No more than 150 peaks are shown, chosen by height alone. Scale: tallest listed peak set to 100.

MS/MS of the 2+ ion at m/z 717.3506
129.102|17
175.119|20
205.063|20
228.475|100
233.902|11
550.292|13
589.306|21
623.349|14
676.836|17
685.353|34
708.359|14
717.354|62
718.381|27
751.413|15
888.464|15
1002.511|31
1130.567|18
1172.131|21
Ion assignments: y1 +R 175.119, y5 623.349, y6 +Q 751.413, y7 +H 888.464, y8 +N 1002.511, y9 +Q 1130.567, b2 +GM(ox) 205.063, precursor-CH4SO²⁺ 685.353, precursor²⁺ 717.354
Candidate peptides:
  GM(ox)VQNHQFSTLR [0.99]
Modified residues: oxidation on M2
Calculated monoisotopic mass: 1432.6881 Da
Precursor error: -1.0 ppm
Intensity explained: 49%
Protein match: A-kinase anchor protein 17A (AKAP17A, Q02040)
Organism: Homo sapiens
Stretches of unproven order: G1-M2, F8-L11

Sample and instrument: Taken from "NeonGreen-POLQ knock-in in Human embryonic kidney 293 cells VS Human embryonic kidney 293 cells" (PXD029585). This one is from Homo sapiens. Recorded for this sample: strain: HEK-293T; material: nuclear extract; extract: mNeonGreen-Trap immunoprecipitation. Cleaved with trypsin. Fragmentation was carried out by HCD, with Orbitrap Exploris 480 as the instrument.